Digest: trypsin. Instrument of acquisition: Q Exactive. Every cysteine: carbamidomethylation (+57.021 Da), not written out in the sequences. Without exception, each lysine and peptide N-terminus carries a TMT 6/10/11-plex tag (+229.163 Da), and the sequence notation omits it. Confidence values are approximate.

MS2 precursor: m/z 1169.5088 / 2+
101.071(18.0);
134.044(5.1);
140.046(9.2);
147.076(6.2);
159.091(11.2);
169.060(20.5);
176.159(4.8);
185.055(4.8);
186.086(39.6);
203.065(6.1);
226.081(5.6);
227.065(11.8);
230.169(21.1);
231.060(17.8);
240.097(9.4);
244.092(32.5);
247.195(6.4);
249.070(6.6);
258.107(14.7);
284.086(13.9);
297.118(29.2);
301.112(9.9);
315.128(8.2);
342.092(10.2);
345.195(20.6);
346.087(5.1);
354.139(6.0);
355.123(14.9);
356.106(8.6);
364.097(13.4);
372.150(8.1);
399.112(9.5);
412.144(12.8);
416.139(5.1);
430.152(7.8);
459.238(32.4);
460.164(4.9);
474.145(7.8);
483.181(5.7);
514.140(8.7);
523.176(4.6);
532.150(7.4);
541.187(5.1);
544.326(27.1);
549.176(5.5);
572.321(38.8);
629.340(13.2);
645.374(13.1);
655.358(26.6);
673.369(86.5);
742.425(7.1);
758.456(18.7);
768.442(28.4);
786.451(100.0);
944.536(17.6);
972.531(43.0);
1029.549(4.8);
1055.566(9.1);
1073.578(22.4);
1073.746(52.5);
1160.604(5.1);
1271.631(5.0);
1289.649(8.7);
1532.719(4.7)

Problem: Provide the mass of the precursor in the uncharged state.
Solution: 2337.003 Da; that is (m/z − 1.00728) times 2.

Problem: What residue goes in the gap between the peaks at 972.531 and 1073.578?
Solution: Observed 101.047, residue mass 101.048, matched to threonine (T).

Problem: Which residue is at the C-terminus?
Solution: Residue: aspartate (D).

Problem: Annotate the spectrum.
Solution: 786.451 = b5 | 673.369 = b4 | 972.531 = b6 | 186.086 = GQ internal | 572.321 = b3 | 244.092 = QD internal | 459.238 = b2 | 297.118 = QEG-H2O internal | 768.442 = b5-H2O | 544.326 = a3 | 655.358 = b4-H2O | 1073.578 = b7 | 230.169 = tag ion | 345.195 = b1 | 758.456 = a5 | 101.071 = immonium Q | 231.060 = y2-H2O | 944.536 = a6 | 258.107 = EQ internal | 364.097 = y3 | 645.374 = a4 | 159.091 = immonium W | 301.112 = GQD internal | 240.097 = EQ-H2O internal | 1055.566 = b7-H2O | 1289.649 = b9 | 315.128 = QEG internal | 372.150 = QDQ internal | 474.145 = y4-H2O | 430.152 = DQEG internal | 532.150 = y5-NH3 | 249.070 = y2 | 549.176 = y5 | 134.044 = y1 | 1160.604 = b8 | 416.139 = GQDD internal | 346.087 = y3-H2O | 1271.631 = b9-H2O | 460.164 = SEQD internal

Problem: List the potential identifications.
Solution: DNLTLWTSEQDQEGQDDD (confidence 99%)

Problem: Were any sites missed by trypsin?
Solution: Zero missed sites.

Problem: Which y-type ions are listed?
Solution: y1, y2, y3 and y5.